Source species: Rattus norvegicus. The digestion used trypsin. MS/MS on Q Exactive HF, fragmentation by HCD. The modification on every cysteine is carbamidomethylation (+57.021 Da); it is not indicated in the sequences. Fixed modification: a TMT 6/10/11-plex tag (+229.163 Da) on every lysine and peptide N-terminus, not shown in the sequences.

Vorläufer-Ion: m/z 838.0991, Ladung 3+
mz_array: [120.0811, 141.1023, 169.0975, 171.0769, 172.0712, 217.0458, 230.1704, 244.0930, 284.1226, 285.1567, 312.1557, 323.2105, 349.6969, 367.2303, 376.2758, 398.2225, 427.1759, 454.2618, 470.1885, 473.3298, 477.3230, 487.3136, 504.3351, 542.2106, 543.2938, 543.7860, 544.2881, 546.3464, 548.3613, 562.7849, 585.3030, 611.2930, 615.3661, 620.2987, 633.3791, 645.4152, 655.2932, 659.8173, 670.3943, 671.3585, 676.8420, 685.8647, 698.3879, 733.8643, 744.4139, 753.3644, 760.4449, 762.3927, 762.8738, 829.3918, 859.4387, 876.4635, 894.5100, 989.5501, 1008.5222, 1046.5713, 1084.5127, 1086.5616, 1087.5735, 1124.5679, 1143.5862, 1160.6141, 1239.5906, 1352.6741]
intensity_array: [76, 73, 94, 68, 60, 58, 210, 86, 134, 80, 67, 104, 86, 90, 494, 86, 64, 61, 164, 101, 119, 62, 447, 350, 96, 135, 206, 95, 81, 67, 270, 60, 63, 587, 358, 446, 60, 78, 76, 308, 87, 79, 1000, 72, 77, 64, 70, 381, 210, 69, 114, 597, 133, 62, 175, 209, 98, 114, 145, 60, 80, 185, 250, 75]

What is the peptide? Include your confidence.
HSMLPVDDDINGLNEEQK
ID confidence: 99%
Alternative assignments: none in contention

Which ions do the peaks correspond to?
  698.3879 b4
  876.4635 y5
  620.2987 b9 2+
  376.2758 y1
  504.3351 y2
  633.3791 y3
  542.2106 int. PVDDD
  585.3030 b3
  1239.5906 b9
  230.1704 cleaved tag
  1046.5713 y7
  1160.6141 y8
  894.5100 b6
  367.2303 b1
  676.8420 b10 2+
  349.6969 b4 2+
  398.2225 b5 2+
  244.0930 int. NE
  1143.5862 y8-NH3
  285.1567 int. ING
  685.8647 y10-H2O 2+
  744.4139 y4-H2O
  670.3943 a4
  1352.6741 b10
  733.8643 b11 2+
  312.1557 int. PVD
  562.7849 b8 2+
  753.3644 b12-H2O 2+
  615.3661 y3-H2O
  487.3136 y2-NH3
  989.5501 y6
  454.2618 b2
  611.2930 b9-H2O 2+
  655.2932 int. PVDDDI
  172.0712 int. NG
  1124.5679 b8

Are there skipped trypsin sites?
No missed sites.